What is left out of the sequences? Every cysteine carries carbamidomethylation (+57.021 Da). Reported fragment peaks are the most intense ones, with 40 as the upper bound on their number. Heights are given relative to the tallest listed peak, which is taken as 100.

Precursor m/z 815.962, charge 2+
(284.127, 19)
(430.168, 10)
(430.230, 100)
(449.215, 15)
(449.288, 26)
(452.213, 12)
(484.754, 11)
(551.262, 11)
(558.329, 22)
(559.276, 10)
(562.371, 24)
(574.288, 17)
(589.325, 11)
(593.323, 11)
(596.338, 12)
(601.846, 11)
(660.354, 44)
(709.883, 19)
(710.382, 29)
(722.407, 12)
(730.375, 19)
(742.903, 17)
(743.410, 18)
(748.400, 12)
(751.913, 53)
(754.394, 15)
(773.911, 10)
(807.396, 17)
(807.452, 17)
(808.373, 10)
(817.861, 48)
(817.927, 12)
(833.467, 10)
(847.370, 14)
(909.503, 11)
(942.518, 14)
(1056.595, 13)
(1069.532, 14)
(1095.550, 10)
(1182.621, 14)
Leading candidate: LVVHLCHSLK[Methyl]PGEK
Conf.: 55%
Precursor neutral mass: 1629.909 Da
Peak assignments:
284.127  int. PGE
430.230  y4
449.288  b4
562.371  b5
660.354  y11(2+)
709.883  y12(2+)
710.382  y12(2+) 13C
722.407  b6
742.903  b13(2+)
743.410  b13(2+) 13C
807.452  p-17(2+)
909.503  y8
1069.532  y9
1182.621  y10

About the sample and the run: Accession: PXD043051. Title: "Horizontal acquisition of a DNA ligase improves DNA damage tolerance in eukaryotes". The analysed material came from Adineta vaga. For digestion, trypsin was used. Measured on timsTOF Pro.